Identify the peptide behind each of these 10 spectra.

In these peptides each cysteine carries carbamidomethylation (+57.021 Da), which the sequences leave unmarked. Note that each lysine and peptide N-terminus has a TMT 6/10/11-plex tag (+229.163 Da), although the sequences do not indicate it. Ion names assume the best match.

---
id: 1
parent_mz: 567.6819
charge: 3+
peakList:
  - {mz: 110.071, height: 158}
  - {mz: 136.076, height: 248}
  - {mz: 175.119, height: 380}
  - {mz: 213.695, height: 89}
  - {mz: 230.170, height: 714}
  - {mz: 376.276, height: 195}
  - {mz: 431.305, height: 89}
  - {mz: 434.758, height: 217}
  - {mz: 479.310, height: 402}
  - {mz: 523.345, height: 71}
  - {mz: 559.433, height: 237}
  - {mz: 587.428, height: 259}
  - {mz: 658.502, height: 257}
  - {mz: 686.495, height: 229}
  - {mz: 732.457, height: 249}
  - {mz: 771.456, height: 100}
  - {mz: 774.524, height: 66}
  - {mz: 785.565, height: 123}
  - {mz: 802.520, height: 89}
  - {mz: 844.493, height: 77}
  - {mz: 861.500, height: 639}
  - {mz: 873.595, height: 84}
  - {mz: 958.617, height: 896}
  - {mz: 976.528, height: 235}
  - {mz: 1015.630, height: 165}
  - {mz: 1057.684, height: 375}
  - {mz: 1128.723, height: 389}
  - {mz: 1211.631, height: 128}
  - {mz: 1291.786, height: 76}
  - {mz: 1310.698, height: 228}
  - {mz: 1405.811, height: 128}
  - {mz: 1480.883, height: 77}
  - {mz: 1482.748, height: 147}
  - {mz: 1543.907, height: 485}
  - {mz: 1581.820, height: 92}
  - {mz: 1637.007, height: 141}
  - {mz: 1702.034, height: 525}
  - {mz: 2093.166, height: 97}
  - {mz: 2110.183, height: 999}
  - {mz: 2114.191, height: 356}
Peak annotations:
mz,ion
376.276,y1
523.345,y2
587.428,b1
802.520,b3
1015.630,b5
559.433,a1
774.524,a3
136.076,immonium Y
230.170,cleaved tag
Proposed peptide: KQSVNYFK (confidence 0.90)
Calculated monoisotopic mass: 1700.0230 Da
Share of listed intensity explained: 19%
Protein: Syndetin (VPS50, Q96JG6)
Protein positions: 443-450
Order taken from the database: Q2-S3, V4-N5

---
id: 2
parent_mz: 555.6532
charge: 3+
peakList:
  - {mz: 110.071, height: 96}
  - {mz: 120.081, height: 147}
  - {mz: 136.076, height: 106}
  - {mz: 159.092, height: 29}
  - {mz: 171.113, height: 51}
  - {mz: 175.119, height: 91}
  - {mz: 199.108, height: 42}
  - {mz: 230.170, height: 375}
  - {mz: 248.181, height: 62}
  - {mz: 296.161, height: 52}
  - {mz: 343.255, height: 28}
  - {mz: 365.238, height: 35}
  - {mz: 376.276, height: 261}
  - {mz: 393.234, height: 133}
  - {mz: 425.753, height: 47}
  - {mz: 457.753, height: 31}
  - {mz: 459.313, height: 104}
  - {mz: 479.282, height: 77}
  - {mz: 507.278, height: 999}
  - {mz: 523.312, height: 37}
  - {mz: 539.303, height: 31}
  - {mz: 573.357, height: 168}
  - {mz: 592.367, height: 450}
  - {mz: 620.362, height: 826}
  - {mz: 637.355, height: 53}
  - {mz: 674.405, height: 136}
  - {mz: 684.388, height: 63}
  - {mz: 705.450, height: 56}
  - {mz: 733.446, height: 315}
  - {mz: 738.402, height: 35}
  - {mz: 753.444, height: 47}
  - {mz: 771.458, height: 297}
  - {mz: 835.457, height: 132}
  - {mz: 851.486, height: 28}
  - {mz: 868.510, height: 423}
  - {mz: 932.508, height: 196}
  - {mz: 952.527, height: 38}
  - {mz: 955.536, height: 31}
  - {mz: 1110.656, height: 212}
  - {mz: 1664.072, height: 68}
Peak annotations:
mz,ion
376.276,y1
523.312,y2
637.355,y3
738.402,y4
835.457,y5
932.508,y6
393.234,b1
507.278,b2
620.362,b3
733.446,b4
459.313,y2-CH4SO
573.357,y3-CH4SO
674.405,y4-CH4SO
771.458,y5-CH4SO
868.510,y6-CH4SO
457.753,y6-H2O²⁺
365.238,a1
479.282,a2
592.367,a3
705.450,a4
171.113,PT-CO internal
199.108,PT internal
296.161,PPT internal
136.076,immonium Y
230.170,cleaved tag
Proposed peptide: YNILPPTNM[Oxidation]K (confidence 0.99)
Calculated monoisotopic mass: 1663.9373 Da
Share of listed intensity explained: 84%
Protein: Alpha-2-macroglobulin-like protein 1 (A2ML1, A8K2U0)
Protein positions: 1316-1325
Order taken from the database: none

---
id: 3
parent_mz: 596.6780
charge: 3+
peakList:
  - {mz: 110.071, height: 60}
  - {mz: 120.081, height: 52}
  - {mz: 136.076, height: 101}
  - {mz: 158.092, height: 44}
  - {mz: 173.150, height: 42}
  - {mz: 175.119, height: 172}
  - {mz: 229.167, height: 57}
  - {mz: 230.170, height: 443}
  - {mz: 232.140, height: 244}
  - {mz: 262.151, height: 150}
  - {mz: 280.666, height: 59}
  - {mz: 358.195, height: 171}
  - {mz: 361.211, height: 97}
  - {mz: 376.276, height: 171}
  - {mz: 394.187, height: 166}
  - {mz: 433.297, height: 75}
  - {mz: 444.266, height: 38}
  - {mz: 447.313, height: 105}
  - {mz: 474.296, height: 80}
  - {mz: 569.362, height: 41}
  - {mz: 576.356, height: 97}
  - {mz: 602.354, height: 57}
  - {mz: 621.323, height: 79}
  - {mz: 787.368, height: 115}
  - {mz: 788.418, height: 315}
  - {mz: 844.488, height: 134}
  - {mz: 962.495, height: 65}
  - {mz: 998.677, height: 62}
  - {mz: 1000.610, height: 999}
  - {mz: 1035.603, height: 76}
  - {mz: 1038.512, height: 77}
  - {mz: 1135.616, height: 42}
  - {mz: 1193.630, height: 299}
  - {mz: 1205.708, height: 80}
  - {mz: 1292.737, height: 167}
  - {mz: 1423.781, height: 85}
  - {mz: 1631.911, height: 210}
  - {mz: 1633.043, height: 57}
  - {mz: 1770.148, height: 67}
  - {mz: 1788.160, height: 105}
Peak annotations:
mz,ion
175.119,y1
1000.610,y7
361.211,b1
474.296,b2
602.354,b3
788.418,b5
158.092,y1-NH3
569.362,PNK internal
230.170,cleaved tag
Proposed peptide: MLQADPNKVSAR (confidence 0.90)
Calculated monoisotopic mass: 1787.0129 Da
Share of listed intensity explained: 40%
Protein: RNA-splicing ligase RtcB homolog (RTCB, Q9Y3I0)
Protein positions: 199-210
Order taken from the database: A4-D5, P6-A11

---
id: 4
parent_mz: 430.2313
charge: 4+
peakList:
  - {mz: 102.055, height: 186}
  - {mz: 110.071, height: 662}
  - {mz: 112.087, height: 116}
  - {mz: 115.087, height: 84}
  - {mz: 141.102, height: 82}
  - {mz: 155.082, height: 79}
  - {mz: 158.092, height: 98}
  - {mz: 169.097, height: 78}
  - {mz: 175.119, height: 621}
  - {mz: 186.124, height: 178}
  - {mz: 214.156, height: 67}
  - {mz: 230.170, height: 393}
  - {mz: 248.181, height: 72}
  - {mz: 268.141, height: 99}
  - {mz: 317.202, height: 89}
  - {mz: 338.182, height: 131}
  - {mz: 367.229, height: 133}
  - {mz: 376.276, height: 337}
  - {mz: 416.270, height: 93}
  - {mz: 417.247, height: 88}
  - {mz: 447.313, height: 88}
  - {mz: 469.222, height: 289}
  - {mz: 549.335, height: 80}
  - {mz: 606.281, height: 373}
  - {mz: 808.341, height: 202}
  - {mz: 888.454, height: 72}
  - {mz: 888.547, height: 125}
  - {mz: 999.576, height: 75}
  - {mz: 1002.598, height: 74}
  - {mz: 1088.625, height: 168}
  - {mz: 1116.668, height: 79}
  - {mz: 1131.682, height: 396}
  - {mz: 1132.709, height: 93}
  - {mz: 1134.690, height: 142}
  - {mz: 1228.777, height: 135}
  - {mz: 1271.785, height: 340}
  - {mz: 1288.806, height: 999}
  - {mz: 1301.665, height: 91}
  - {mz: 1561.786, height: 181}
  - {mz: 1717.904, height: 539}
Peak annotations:
mz,ion
175.119,y1
417.247,y3
888.454,y7
317.202,b1
416.270,b2
1301.665,b9
158.092,y1-NH3
1717.904,prec
102.055,immonium E
112.087,immonium R-NH3
230.170,cleaved tag
Proposed peptide: SVEREERGELER (confidence 0.90)
Calculated monoisotopic mass: 1716.8958 Da
Share of listed intensity explained: 29%
Protein: Utrophin (UTRN, P46939)
Protein positions: 3254-3265
Order taken from the database: E3-E5, E6-E9, L10-E11

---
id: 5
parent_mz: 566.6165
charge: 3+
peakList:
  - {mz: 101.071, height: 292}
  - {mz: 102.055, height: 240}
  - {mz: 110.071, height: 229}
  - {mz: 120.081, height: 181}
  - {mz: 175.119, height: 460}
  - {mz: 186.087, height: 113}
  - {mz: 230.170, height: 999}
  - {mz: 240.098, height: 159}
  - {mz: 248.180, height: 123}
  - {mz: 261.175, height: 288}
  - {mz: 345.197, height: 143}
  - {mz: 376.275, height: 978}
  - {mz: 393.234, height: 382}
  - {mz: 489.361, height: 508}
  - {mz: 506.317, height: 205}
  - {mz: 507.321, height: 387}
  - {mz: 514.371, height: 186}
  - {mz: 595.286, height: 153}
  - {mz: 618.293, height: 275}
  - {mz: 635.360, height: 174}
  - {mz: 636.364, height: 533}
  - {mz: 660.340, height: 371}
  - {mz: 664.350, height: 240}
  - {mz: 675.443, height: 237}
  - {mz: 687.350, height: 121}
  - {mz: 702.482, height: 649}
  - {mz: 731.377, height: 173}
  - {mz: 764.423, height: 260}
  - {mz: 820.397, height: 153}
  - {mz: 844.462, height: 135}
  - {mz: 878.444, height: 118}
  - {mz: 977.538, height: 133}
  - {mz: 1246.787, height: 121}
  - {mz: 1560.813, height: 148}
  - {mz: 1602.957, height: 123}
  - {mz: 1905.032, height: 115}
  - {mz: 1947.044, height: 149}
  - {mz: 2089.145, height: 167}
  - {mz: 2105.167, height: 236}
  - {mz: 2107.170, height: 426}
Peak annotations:
mz,ion
175.119,y1
595.286,y5
820.397,y7
664.350,b4
878.444,b6
101.071,immonium Q
102.055,immonium E
120.081,immonium F
230.170,cleaved tag
Proposed peptide: TFEGVDPQTTSMR (confidence 0.90)
Calculated monoisotopic mass: 1696.8293 Da
Share of listed intensity explained: 26%
Protein: Rab GDP dissociation inhibitor alpha (GDI1, P31150)
Protein positions: 157-169
Order taken from the database: T1-G4, V5-D6, P7-Q8, T9-M12

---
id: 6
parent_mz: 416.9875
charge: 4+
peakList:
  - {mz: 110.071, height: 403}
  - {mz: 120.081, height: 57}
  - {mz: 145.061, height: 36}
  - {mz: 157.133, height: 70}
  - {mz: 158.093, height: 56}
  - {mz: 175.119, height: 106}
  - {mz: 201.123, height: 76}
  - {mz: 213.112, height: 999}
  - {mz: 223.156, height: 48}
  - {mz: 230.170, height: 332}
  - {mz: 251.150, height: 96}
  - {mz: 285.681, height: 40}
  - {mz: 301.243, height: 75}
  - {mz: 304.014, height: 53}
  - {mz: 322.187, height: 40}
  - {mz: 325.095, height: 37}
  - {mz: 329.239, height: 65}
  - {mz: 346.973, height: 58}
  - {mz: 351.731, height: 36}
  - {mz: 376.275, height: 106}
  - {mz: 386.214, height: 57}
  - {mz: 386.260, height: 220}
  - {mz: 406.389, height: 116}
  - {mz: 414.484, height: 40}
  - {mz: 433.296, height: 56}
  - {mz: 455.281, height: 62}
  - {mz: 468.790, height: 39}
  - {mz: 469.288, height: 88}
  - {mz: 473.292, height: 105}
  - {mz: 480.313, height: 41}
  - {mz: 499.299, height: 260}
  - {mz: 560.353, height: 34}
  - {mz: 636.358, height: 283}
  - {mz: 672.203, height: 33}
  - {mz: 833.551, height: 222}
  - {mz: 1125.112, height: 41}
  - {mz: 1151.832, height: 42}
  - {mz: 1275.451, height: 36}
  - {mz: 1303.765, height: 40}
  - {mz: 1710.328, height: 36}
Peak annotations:
mz,ion
175.119,y1
386.214,y3
499.299,y4
636.358,y5
329.239,b1
386.260,b2
473.292,b3
158.093,y1-NH3
455.281,b3-H2O
301.243,a1
322.187,ALH internal
110.071,immonium H
230.170,cleaved tag
Proposed peptide: VGSSGDIALHINPR (confidence 0.99)
Calculated monoisotopic mass: 1663.9209 Da
Share of listed intensity explained: 44%
Protein: Galectin-4 (LGALS4, P56470)
Protein positions: 227-240
Order taken from the database: S4-L9, N12-P13

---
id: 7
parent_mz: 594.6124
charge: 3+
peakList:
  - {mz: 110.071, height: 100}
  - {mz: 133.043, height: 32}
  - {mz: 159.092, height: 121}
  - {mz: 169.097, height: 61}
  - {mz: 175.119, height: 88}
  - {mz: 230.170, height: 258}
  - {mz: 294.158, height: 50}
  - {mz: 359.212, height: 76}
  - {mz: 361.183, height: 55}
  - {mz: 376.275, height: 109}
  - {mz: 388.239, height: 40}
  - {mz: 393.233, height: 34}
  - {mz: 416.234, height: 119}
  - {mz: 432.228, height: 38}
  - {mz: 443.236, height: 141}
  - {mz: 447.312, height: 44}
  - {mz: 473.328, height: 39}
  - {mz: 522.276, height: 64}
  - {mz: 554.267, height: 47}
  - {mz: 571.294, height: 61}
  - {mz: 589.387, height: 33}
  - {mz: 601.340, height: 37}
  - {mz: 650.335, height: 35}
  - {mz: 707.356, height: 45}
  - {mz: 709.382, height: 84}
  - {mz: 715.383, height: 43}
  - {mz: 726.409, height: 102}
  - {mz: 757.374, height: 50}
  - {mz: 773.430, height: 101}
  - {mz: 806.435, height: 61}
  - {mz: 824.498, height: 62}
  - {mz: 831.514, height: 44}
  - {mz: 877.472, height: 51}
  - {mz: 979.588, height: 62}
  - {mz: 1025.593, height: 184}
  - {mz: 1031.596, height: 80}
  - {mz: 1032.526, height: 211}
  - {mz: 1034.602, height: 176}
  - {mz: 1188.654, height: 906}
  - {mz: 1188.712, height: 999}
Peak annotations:
mz,ion
175.119,y1
443.236,y4
571.294,y5
757.374,y6
393.233,b1
522.276,b2
650.335,b3
707.356,b4
554.267,y5-NH3
133.043,immonium C(cam)
159.092,immonium W
230.170,cleaved tag
Proposed peptide: YEQGTGCWQGPNR (confidence 0.90)
Calculated monoisotopic mass: 1780.8154 Da
Share of listed intensity explained: 20%
Protein: Glucosidase 2 subunit beta (PRKCSH, P14314)
Protein positions: 465-477
Order taken from the database: T5-C7, G10-N12

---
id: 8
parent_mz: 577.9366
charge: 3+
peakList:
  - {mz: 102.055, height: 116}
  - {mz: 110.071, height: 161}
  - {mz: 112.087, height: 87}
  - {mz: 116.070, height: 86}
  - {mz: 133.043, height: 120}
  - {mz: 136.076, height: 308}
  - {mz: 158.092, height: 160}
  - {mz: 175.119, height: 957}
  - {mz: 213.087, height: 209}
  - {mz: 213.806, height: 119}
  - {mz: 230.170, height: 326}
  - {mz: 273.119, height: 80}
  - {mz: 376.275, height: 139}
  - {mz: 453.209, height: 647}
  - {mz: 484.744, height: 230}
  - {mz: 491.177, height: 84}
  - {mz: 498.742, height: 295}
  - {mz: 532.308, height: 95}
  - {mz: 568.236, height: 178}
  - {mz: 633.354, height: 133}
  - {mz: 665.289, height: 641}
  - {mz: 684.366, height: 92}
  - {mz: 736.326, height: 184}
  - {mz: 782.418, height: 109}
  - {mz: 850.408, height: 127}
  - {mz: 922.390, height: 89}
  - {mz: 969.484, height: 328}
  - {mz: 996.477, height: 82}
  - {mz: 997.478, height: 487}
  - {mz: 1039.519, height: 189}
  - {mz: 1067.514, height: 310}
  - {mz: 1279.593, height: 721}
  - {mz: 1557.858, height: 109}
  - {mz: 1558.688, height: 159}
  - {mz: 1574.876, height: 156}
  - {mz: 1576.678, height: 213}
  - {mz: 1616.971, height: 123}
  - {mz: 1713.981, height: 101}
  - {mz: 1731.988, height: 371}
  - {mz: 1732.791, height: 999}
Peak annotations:
mz,ion
175.119,y1
453.209,y3
568.236,y4
665.289,y5
736.326,y6
922.390,y8
996.477,b6
498.742,b6²⁺
1067.514,b7
1279.593,b9
158.092,y1-NH3
273.119,y2-NH3
532.308,b2-NH3
633.354,b3-NH3
850.408,b5-NH3
1039.519,a7
213.087,PD internal
491.177,PDYD internal
102.055,immonium E
112.087,immonium R-NH3
133.043,immonium C(cam)
136.076,immonium Y
230.170,cleaved tag
Proposed peptide: RYTCGEAPDYDR (confidence 0.99)
Calculated monoisotopic mass: 1730.7885 Da
Share of listed intensity explained: 61%
Protein: Glutathione S-transferase Mu 3 (GSTM3, P21266)
Protein positions: 36-47
Order taken from the database: R1-C4, G5-E6, Y10-D11

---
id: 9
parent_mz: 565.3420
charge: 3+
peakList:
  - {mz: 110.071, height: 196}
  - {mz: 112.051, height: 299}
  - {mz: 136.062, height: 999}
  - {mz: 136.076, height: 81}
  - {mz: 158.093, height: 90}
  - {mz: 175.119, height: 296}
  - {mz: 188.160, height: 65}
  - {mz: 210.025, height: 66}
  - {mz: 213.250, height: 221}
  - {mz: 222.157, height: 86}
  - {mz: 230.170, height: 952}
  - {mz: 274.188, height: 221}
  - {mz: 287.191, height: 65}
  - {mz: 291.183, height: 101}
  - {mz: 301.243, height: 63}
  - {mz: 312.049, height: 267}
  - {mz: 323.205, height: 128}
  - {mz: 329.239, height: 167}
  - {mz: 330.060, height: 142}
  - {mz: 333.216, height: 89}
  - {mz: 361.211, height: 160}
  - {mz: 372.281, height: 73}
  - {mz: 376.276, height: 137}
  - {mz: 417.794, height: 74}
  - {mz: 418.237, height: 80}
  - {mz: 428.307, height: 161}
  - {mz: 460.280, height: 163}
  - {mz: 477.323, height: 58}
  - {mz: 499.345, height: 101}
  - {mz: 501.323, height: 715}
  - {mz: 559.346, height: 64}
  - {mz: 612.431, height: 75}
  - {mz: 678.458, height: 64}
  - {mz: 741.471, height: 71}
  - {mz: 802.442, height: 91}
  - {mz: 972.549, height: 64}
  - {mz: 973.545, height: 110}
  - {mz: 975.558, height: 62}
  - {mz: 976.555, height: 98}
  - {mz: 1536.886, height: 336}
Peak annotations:
mz,ion
376.276,y1
477.323,y2
417.794,y3²⁺
361.211,b1
460.280,b2
559.346,b3
333.216,a1
230.170,cleaved tag
Proposed peptide: MVVGEDKTK (confidence 0.90)
Calculated monoisotopic mass: 1693.0053 Da
Share of listed intensity explained: 23%
Protein: Phosphatidate cytidylyltransferase, mitochondrial (TAMM41, Q96BW9)
Protein positions: 192-200
Order taken from the database: G4-D6

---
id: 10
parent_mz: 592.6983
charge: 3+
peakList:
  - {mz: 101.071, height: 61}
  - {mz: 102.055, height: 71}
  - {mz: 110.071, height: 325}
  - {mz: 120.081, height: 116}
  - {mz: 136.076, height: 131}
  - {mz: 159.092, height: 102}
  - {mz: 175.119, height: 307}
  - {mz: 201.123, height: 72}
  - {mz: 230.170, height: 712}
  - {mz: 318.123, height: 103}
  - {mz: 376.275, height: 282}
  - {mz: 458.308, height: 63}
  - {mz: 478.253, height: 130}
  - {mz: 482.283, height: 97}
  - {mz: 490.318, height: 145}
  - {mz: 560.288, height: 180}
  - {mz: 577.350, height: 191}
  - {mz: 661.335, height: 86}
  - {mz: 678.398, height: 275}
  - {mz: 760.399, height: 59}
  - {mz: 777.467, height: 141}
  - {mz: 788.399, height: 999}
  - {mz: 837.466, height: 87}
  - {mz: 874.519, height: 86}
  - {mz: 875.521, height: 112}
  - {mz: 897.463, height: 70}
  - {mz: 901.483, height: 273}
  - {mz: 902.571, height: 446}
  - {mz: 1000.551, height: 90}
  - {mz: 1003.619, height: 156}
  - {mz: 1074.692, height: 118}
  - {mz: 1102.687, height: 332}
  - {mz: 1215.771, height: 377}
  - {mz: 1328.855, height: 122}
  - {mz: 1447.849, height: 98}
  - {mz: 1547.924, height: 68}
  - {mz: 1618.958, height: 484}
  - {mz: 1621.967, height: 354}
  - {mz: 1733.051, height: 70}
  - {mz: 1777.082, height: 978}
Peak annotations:
mz,ion
175.119,y1
874.519,y7
1447.849,y10
902.571,b4
1003.619,b5
1102.687,b6
1215.771,b7
1328.855,b8
318.123,y2-NH3
1074.692,a6
230.170,cleaved tag
Proposed peptide: VKTDTVLILCR (confidence 0.99)
Calculated monoisotopic mass: 1775.0745 Da
Share of listed intensity explained: 32%
Protein: Calcyclin-binding protein (CACYBP, Q9HB71)
Protein positions: 145-155
Order taken from the database: K2-D4, L9-C10

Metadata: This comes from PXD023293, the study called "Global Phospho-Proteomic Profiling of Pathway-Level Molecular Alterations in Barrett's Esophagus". Sample source (organism): Homo sapiens. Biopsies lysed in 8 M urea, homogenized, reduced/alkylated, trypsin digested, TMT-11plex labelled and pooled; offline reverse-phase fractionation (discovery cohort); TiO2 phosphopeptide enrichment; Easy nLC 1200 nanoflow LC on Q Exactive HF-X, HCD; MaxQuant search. Enzyme: trypsin. The mass spectrometer used for acquisition was Q Exactive HF-X. Where isotope peaks gave a fragment's charge, it was converted to its singly charged m/z.